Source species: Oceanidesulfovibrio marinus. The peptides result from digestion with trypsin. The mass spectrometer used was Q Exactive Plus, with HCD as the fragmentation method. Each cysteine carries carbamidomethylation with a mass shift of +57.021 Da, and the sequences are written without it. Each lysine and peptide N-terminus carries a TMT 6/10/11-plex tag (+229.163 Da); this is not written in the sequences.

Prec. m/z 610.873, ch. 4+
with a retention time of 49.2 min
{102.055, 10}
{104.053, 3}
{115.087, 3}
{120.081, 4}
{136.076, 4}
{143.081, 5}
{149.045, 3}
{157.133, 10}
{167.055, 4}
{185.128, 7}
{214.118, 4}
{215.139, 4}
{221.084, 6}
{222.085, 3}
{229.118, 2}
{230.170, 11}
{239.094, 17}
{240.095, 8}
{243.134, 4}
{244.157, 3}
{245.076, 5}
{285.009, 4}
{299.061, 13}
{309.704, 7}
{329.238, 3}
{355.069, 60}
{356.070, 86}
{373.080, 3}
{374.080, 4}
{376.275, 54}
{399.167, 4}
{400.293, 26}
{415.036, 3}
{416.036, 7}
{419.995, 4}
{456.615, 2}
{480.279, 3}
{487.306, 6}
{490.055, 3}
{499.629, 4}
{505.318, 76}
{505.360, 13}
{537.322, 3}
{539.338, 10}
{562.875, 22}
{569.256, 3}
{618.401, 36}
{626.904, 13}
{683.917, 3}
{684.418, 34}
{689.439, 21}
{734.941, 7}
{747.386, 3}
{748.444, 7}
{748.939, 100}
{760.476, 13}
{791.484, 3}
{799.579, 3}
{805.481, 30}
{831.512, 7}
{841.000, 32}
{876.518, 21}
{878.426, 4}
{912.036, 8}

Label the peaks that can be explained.
mz,ion
102.055,E immonium
115.087,int(AA-CO)
143.081,int(AA)
157.133,int(IA-CO)
185.128,int(IA)
214.118,int(AAA)
215.139,int(EI-CO)
229.118,int(LD)
230.170,intact tag
243.134,int(EI)
244.157,y2-H2O(2+)
245.076,int(DE)
309.704,y3(2+)
329.238,b1
376.275,y1
400.293,b3(2+)
487.306,y2-H2O
505.318,y2
505.360,b5(2+)
537.322,y8(2+)
562.875,b6(2+)
569.256,int(PLDQD)
618.401,y3
626.904,b7(2+)
684.418,b8(2+)
689.439,y4
748.939,b9(2+)
760.476,y5
799.579,b3
805.481,b10(2+)
831.512,y6
841.000,b11(2+)
876.518,b12(2+)
912.036,b13(2+)

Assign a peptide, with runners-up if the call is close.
{"VLKPLDQDEIAAALEK": "99%"}

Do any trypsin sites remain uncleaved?
Missed cleavages: none.

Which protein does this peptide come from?
Response regulator (DQK91_00740, A0A6P1ZPL4), residues 102 to 117.

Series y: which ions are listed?
y1, y2, y3, y4, y5, y6 and y8.